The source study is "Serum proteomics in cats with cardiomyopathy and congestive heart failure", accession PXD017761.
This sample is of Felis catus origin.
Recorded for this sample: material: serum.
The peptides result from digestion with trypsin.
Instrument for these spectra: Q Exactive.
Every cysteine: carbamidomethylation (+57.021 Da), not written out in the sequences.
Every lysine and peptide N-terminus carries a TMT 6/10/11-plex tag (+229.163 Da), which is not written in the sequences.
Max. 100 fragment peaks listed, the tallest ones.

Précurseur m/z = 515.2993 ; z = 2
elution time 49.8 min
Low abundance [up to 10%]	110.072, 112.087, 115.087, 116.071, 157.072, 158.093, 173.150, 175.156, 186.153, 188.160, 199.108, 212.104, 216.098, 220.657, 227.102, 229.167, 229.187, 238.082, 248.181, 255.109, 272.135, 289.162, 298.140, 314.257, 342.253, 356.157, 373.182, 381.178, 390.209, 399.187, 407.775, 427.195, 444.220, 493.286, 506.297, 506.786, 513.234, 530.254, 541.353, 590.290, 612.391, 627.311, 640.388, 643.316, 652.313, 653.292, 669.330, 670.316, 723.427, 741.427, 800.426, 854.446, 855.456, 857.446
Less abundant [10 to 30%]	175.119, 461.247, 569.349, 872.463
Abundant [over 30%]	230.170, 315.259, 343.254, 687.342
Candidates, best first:
- IPEATNR (prob. 99%)
Calculated mass: 1028.5817 Da
Error: +2.2 ppm
Bond coverage: 6 of 6
Protein: Serpin family C member 1 (SERPINC1, A0ABI7WBG2)
Organism: Felis catus
Measured neutral mass: 1028.584 Da
Residues the ladder does not order: none
Marked peaks:
175.12 → y1
289.16 → y2
390.21 → y3
461.25 → y4
590.29 → y5
687.34 → y6
343.25 → b1
569.35 → b3
640.39 → b4
741.43 → b5
158.09 → y1-NH3
272.14 → y2-NH3
373.18 → y3-NH3
444.22 → y4-NH3
669.33 → y6-H2O
670.32 → y6-NH3
723.43 → b5-H2O
315.26 → a1
541.35 → a3
612.39 → a4
506.30 → p-H2O++
506.79 → p-NH3++
199.11 → internal-PE-CO
216.10 → internal-TN
227.10 → internal-PE
298.14 → internal-PEA
399.19 → internal-PEAT
513.23 → internal-PEATN
112.09 → immonium R-NH3
230.17 → tag ion